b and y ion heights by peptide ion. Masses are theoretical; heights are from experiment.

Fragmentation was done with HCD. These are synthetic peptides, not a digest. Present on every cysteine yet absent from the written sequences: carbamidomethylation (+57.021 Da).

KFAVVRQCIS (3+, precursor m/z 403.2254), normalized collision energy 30
- 106.050 | 81.0 (y(1))
- 219.134 | 4.7 (y(2))
- 276.171 | 9.0 (b(2))
- 347.208 | 11.6 (b(3))
- 351.227 | 8.2 (b(6)++)
- 415.256 | 38.6 (b(7)++)
- 431.234 | 2.8 (y(7)++)
- 446.276 | 18.6 (b(4))
- 495.271 | 100.0 (b(8)++)
- 545.345 | 1.9 (b(5))
- 551.813 | 10.3 (b(9)++)
- 989.535 | 3.7 (b(8))

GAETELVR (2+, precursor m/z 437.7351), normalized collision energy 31
- 129.066 | 50.1 (b(2))
- 175.119 | 46.2 (y(1))
- 258.108 | 8.1 (b(3))
- 258.661 | 0.6 (y(4)++)
- 274.187 | 37.6 (y(2))
- 309.184 | 2.1 (y(5)++)
- 359.156 | 3.2 (b(4))
- 373.706 | 0.3 (y(6)++)
- 387.271 | 51.6 (y(3))
- 488.199 | 0.6 (b(5))
- 516.314 | 50.2 (y(4))
- 617.362 | 100.0 (y(5))
- 746.404 | 50.4 (y(6))
- 817.441 | 0.2 (y(7))

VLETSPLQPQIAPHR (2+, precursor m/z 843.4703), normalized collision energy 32
- 175.119 | 22.3 (y(1))
- 213.160 | 21.6 (b(2))
- 342.202 | 9.7 (b(3))
- 409.231 | 24.3 (y(3))
- 480.268 | 18.6 (y(4))
- 578.833 | 17.6 (y(10)++)
- 818.463 | 100.0 (y(7))
- 946.522 | 14.3 (y(8))
- 1059.606 | 7.0 (y(9))
- 1156.659 | 77.5 (y(10))
- 1243.691 | 28.5 (y(11))
- 1344.738 | 16.6 (y(12))

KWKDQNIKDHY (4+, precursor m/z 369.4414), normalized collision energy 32
- 182.081 | 100.0 (y(1))
- 315.182 | 17.3 (b(2))
- 319.140 | 78.2 (y(2))
- 400.706 | 10.5 (b(6)++)
- 434.167 | 69.0 (y(3))
- 516.741 | 18.2 (y(8)++)
- 562.262 | 65.8 (y(4))
- 580.788 | 19.7 (y(9)++)
- 789.389 | 11.1 (y(6))
- 1032.474 | 9.5 (y(8))